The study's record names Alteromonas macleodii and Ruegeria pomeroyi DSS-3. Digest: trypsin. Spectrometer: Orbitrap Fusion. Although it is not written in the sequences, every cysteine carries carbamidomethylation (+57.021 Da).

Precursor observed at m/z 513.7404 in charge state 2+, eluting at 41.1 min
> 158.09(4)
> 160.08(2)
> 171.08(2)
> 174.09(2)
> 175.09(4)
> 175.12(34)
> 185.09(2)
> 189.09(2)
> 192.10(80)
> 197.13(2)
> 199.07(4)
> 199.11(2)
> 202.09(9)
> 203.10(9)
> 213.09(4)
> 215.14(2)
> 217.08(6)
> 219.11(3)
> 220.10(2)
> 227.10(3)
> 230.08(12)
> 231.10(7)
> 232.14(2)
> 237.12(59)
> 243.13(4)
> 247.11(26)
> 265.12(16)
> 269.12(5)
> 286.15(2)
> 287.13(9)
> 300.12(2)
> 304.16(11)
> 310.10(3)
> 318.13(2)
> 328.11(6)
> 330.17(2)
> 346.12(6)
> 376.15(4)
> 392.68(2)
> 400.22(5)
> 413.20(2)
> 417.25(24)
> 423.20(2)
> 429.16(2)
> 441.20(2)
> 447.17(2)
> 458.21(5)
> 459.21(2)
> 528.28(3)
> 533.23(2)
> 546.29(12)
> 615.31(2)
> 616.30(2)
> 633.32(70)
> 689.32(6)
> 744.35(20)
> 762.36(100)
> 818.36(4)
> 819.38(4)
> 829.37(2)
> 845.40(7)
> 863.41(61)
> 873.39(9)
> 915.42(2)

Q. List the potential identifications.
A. YTESEIER
Match probability: 0.99

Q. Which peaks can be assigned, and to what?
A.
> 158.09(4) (y1-NH3)
> 160.08(2) (?)
> 171.08(2) (?)
> 174.09(2) (?)
> 175.09(4) (?)
> 175.12(34) (y1)
> 185.09(2) (?)
> 189.09(2) (ES-CO internal)
> 192.10(80) (?)
> 197.13(2) (?)
> 199.07(4) (ES-H2O internal)
> 199.11(2) (?)
> 202.09(9) (?)
> 203.10(9) (TE-CO internal)
> 213.09(4) (TE-H2O internal)
> 215.14(2) (EI-CO internal)
> 217.08(6) (ES internal)
> 219.11(3) (?)
> 220.10(2) (?)
> 227.10(3) (?)
> 230.08(12) (?)
> 231.10(7) (TE internal)
> 232.14(2) (?)
> 237.12(59) (a2)
> 243.13(4) (EI internal)
> 247.11(26) (b2-H2O)
> 265.12(16) (b2)
> 269.12(5) (?)
> 286.15(2) (y2-H2O)
> 287.13(9) (y2-NH3)
> 300.12(2) (TES-H2O internal)
> 304.16(11) (y2)
> 310.10(3) (?)
> 318.13(2) (TES internal)
> 328.11(6) (ESE-H2O internal)
> 330.17(2) (SEI internal)
> 346.12(6) (ESE internal)
> 376.15(4) (b3-H2O)
> 392.68(2) (?)
> 400.22(5) (y3-NH3)
> 413.20(2) (?)
> 417.25(24) (y3)
> 423.20(2) (y7-H2O²⁺)
> 429.16(2) (?)
> 441.20(2) (?)
> 447.17(2) (TESE internal)
> 458.21(5) (?)
> 459.21(2) (ESEI internal)
> 528.28(3) (y4-H2O)
> 533.23(2) (?)
> 546.29(12) (y4)
> 615.31(2) (y5-H2O)
> 616.30(2) (?)
> 633.32(70) (y5)
> 689.32(6) (?)
> 744.35(20) (y6-H2O)
> 762.36(100) (y6)
> 818.36(4) (?)
> 819.38(4) (?)
> 829.37(2) (?)
> 845.40(7) (y7-H2O)
> 863.41(61) (y7)
> 873.39(9) (?)
> 915.42(2) (?)